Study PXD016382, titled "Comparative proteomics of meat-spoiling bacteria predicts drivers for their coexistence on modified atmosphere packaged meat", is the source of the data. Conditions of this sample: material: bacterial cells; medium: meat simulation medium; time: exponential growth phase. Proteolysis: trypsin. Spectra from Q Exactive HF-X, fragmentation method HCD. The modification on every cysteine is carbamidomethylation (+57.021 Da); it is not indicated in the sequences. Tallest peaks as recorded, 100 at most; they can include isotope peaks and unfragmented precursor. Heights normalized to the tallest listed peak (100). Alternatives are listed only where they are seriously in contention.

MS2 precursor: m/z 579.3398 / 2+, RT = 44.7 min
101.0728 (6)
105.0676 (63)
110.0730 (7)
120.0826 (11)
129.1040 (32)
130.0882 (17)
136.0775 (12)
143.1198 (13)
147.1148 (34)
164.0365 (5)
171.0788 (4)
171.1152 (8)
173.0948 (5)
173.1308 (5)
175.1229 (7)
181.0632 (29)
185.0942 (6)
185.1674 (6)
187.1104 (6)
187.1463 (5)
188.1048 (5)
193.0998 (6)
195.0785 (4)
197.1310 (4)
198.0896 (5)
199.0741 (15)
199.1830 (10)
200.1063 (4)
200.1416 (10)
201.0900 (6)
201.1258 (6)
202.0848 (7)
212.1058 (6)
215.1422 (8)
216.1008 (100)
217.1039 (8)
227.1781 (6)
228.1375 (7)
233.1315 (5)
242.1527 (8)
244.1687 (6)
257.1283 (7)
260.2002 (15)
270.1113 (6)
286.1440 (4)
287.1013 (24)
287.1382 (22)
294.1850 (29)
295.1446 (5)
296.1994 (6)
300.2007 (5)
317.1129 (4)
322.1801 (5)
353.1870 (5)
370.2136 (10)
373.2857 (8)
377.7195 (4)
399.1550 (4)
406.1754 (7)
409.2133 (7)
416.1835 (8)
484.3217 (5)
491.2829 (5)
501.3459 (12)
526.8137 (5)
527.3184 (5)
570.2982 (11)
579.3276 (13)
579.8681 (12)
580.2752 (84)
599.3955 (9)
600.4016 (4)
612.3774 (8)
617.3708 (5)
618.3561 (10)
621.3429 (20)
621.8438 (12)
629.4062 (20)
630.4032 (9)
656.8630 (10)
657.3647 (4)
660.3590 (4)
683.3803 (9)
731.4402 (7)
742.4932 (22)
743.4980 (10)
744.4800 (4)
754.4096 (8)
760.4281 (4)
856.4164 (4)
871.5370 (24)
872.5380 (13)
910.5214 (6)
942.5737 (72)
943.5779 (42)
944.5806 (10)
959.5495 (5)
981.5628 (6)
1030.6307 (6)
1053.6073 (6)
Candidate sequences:
#1 SQAEIQQILK | high, 99%
Calculated monoisotopic mass: 1156.6452 Da | Precursor error: +17.1 ppm | Intensity explained: 45% | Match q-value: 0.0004 | Protein's organism: Carnobacterium maltaromaticum | Order taken from the database: S1-Q2
Peak identities:
m/z 147.1148: y_1
m/z 260.2002: y_2
m/z 373.2857: y_3
m/z 501.3459: y_4
m/z 629.4062: y_5
m/z 742.4932: y_6
m/z 871.5370: y_7
m/z 942.5737: y_8
m/z 216.1008: b_2
m/z 287.1382: b_3
m/z 416.1835: b_4
m/z 129.1040: y_1-H2O
m/z 130.0882: y_1-NH3
m/z 484.3217: y_4-NH3
m/z 612.3774: y_5-NH3
m/z 1053.6073: y_9-NH3
m/z 526.8137: y_9-H2O²⁺
m/z 198.0896: b_2-H2O
m/z 199.0741: b_2-NH3
m/z 270.1113: b_3-NH3
m/z 399.1550: b_4-NH3
m/z 188.1048: a_2
m/z 370.2136: IQQ internal
m/z 101.0728: imm(Q)
m/z 217.1039: b_2 isotope
m/z 527.3184: y_9-H2O²⁺ isotope
m/z 743.4980: y_6 isotope
m/z 872.5380: y_7 isotope
m/z 943.5779: y_8 isotope
m/z 944.5806: y_8 2nd isotope